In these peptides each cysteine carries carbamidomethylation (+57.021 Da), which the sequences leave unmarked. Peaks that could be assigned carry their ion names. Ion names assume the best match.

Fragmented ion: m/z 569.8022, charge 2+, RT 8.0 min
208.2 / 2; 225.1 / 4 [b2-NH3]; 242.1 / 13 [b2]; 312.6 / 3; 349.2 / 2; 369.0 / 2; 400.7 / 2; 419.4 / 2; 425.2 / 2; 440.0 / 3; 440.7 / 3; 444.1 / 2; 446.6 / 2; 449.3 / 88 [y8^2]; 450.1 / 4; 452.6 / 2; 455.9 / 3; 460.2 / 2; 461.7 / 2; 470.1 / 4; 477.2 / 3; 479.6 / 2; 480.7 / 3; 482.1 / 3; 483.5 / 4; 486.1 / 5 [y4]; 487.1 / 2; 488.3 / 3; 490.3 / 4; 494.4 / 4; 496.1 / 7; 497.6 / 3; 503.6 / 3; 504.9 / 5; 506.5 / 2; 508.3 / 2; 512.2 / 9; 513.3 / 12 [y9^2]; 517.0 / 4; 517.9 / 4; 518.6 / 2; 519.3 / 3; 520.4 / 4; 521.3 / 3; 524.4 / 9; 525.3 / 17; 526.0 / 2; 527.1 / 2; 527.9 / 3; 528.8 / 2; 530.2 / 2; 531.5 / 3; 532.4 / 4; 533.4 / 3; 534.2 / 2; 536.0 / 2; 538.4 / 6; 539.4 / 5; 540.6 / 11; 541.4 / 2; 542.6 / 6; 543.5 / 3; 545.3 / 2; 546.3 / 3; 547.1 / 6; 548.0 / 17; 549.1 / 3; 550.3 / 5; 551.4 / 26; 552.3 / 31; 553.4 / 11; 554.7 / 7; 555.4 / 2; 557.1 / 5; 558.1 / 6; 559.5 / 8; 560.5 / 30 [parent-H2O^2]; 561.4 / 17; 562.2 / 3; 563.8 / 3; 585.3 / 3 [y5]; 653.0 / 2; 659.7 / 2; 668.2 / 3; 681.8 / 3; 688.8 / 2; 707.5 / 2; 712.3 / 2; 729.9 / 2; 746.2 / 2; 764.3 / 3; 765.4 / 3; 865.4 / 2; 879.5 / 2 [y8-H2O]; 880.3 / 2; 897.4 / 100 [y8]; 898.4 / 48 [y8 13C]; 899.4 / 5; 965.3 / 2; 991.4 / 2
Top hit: LQPSQVHSSR 99%
Formula: C47H79N17O16 | Calculated monoisotopic mass: 1137.5891 Da | Bond coverage: 4 of 9 | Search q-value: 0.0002 | From protein: Protein sprouty homolog 2 (Spry2, Q9QXV8) | Taxon: Mus musculus | Observed mass: 1137.590 Da

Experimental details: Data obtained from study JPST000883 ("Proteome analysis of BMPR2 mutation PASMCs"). Taxon: Mus musculus. Conditions of this sample: material: pulmonary artery smooth muscle cells; genotype: BMPR2 mutant, PERK conditional knockout; treatment: hypoxia. Cleavage enzyme: trypsin. Mass spectrometer: Orbitrap Fusion ETD. MS2 resolution: low (0.5 m/z tolerance).